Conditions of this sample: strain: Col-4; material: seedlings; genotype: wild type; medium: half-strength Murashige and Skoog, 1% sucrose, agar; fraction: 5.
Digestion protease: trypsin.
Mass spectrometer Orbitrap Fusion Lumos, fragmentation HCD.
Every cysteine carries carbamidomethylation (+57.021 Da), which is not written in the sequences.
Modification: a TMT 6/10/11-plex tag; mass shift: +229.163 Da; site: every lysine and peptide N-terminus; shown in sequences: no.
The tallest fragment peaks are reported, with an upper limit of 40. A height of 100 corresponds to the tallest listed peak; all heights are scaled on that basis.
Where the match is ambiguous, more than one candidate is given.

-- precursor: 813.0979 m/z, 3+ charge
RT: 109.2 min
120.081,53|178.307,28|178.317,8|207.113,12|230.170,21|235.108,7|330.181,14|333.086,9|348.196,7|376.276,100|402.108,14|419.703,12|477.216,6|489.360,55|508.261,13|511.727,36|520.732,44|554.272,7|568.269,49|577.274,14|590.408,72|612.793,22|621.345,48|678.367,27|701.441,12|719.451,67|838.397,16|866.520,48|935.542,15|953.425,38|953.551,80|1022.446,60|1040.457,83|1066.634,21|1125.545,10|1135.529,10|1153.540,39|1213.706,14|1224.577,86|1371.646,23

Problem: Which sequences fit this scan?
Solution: DYIGCDSLAFLSFETLK
Probability: 0.99
Competing matches: none

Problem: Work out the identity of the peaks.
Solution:
* 120.081 = immonium F
* 207.113 = internal SF-CO
* 230.170 = whole tag
* 235.108 = internal SF
* 333.086 = internal GCD
* 376.276 = y1
* 489.360 = y2
* 508.261 = b2
* 590.408 = y3
* 621.345 = b3
* 678.367 = b4
* 701.441 = y4-H2O
* 719.451 = y4
* 838.397 = b5
* 866.520 = y5
* 935.542 = y6-H2O
* 953.425 = b6
* 953.551 = y6
* 1022.446 = b7-H2O
* 1040.457 = b7
* 1066.634 = y7
* 1125.545 = a8
* 1135.529 = b8-H2O
* 1153.540 = b8
* 1213.706 = y8
* 1224.577 = b9
* 1371.646 = b10

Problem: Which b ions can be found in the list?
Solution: b2, b3, b4, b5, b6, b7, b8, b9 and b10.